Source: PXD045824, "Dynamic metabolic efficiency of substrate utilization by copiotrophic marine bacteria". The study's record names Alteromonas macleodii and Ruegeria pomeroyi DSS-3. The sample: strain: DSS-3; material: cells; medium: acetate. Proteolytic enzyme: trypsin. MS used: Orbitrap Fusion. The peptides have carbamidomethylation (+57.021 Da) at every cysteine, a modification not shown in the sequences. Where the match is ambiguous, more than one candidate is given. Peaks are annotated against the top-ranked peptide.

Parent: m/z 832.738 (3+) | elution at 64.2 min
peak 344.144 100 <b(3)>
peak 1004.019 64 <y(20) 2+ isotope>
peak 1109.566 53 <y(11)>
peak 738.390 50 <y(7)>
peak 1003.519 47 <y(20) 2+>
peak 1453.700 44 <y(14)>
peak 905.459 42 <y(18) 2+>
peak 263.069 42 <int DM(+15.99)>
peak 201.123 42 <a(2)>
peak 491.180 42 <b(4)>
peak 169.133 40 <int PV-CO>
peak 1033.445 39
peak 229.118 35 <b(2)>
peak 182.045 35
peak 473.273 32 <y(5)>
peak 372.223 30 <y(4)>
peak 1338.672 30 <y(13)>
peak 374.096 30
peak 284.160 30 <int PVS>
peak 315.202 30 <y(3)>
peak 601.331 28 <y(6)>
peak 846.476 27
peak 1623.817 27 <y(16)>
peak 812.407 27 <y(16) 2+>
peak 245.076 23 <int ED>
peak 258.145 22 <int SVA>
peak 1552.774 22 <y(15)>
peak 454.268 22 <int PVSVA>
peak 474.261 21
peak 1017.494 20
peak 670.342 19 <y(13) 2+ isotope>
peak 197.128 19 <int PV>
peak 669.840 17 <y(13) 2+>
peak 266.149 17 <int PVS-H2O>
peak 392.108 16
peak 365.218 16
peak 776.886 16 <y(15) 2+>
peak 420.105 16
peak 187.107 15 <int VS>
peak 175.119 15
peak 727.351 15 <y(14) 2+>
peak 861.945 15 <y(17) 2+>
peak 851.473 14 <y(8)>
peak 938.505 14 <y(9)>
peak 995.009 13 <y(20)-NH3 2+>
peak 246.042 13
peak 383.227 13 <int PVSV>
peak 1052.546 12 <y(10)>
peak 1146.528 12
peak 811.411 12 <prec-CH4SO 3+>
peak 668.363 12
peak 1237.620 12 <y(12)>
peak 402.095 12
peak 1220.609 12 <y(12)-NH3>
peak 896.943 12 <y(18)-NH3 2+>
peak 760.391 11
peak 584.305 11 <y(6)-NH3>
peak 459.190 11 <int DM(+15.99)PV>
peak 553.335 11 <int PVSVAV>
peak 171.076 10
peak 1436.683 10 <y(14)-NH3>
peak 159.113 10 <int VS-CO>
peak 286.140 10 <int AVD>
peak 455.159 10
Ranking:
1. VEDM(+15.99)PVSVAVDTQGNSIHQTGPAK (confidence 99%)
Modified residues: oxidation on M4; Theoretical neutral mass: 2495.1962 Da; Bond coverage: 19 of 23; Precursor neutral mass: 2495.192 Da; Stretches of unproven order: V1-E2, P5-V6, P22-K24